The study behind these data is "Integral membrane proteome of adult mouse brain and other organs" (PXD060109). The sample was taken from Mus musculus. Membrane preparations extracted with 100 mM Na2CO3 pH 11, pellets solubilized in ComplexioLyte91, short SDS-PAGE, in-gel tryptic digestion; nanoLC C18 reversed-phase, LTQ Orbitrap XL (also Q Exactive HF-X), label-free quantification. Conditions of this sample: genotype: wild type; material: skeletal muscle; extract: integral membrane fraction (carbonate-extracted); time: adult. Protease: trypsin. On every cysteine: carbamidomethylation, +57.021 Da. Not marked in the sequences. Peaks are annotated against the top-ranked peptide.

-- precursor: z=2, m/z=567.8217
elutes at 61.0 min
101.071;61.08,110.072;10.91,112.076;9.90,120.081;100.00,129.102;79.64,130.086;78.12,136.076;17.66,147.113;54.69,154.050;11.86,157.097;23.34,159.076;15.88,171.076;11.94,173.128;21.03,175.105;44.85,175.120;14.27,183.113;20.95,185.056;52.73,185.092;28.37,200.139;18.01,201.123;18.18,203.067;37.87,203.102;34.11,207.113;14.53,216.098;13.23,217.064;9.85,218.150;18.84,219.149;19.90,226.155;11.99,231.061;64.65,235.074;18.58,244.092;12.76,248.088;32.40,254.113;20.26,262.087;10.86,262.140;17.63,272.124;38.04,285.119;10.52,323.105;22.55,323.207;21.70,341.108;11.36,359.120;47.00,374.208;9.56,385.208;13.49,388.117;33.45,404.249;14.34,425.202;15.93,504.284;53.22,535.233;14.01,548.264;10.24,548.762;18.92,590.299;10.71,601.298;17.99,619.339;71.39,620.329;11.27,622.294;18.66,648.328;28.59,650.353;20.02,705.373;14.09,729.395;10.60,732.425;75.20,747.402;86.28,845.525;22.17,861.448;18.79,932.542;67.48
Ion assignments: y1 147.113 | y2 218.150 | y4 404.249 | y6 619.339 | y7 732.425 | y9 932.542 | b2 203.102 | y1-H2O 129.102 | y1-NH3 130.086 | y2-H2O 200.139 | y2-NH3 201.123 | b2-H2O 185.092 | b3-H2O 272.124 | b4-H2O 385.208 | a2 175.105 | a3 262.140 | Imm-Q 101.071
Possible identities:
1) TTSLLSQSVAK, 0.99
Modifications: none
Calculated monoisotopic mass: 1133.6292 Da
Error: -0.3 ppm
Matched intensity: 40%
Cleavages seen: 6 of 10
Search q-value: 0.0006
Species: Mus musculus
Observed mass: 1133.629 Da
Cleavage: one end was not made by the enzyme